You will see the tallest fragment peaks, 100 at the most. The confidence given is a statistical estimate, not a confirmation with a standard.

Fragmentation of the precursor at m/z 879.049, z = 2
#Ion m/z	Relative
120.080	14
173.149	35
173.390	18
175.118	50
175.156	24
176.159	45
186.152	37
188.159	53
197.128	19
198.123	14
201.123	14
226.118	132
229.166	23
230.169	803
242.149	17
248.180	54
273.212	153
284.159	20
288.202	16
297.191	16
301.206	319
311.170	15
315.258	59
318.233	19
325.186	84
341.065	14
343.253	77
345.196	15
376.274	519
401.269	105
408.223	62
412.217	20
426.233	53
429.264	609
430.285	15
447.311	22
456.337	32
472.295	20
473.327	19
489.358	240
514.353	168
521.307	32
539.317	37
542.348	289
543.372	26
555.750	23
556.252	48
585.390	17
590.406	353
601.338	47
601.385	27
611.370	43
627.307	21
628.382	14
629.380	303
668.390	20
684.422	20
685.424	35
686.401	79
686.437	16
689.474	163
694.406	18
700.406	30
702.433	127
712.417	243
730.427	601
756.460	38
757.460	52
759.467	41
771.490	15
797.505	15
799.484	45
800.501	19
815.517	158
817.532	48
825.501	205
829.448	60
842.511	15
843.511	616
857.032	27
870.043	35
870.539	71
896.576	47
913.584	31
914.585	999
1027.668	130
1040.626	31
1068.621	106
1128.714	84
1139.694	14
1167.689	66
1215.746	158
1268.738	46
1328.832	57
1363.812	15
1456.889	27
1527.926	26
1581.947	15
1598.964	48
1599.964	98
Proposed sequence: (tmt)-AQISTLPQVTLK(tmt) (confident)
Mods: a TMT 6/10/11-plex tag on the N-terminus and a TMT 6/10/11-plex tag on K12
Intensity explained: 82%
Cleavages seen: 11 of 11
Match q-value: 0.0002
Observed mass: 1756.083 Da
Stretches of unproven order: none
Annotation:
y1	376.274
y2	489.358
y3	590.406
y4	689.474
y5	817.532
y6	914.585
y7	1027.668
y8	1128.714
y9	1215.746
y10	1328.832
y11	1456.889
b1	301.206
b2	429.264
b3	542.348
b4	629.380
b5	730.427
b6	843.511
b8	1068.621
b9	1167.689
b10	1268.738
y5-NH3	800.501
y6-H2O	896.576
b4-H2O	611.370
b5-H2O	712.417
b6-H2O	825.501
b11-H2O	1363.812
a1	273.212
a2	401.269
a3	514.353
a4	601.385
a5	702.433
a6	815.517
a8	1040.626
a9	1139.694
prec-H2O++	870.043
prec-NH3++	870.539
int. PQ-CO	198.123
int. IS	201.123
int. PQ	226.118
int. QI	242.149
int. PQV	325.186
int. PQVT	426.233
int. PQVTL	539.317
cleaved tag	230.169

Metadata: Source organism: Drosophila melanogaster. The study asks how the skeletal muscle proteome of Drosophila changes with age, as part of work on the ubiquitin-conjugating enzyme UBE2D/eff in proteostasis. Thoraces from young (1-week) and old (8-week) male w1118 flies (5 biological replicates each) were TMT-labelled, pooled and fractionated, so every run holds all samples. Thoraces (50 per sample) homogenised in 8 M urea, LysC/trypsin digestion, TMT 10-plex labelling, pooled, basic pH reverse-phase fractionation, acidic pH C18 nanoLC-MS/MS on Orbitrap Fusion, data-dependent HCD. The sample: run type: fraction series; strain: w1118; material: thorax (skeletal muscle), male; mixed conditions: age 1 week and 8 weeks; fraction: 5. Proteolysis was carried out with trypsin. MS instrument: Orbitrap Fusion | fragmentation: HCD.